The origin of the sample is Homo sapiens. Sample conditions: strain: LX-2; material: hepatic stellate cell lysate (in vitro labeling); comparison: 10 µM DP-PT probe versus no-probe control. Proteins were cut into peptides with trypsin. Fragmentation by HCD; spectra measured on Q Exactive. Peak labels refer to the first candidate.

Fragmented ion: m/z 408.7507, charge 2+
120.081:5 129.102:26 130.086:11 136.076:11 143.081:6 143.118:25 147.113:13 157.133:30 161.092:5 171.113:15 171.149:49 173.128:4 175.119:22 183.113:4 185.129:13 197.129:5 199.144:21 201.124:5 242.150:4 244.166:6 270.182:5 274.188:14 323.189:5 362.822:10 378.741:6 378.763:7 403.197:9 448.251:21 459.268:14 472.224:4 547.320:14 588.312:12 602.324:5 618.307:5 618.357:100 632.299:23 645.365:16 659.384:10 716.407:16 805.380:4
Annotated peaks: 175.119 y1 | 274.188 y2 | 448.251 y4 | 547.320 y5 | 618.357 y6 | 199.144 b2 | 270.182 b3 | 171.149 a2 | 143.118 internal VA-CO | 171.113 internal VA
First choice: VVAVSSVR (confident)
PTMs: none
Theoretical neutral mass: 815.4865 Da
Explained intensity: 50%
Bond coverage: 5 of 7
Precursor neutral mass: 815.487 Da
Order taken from the database: none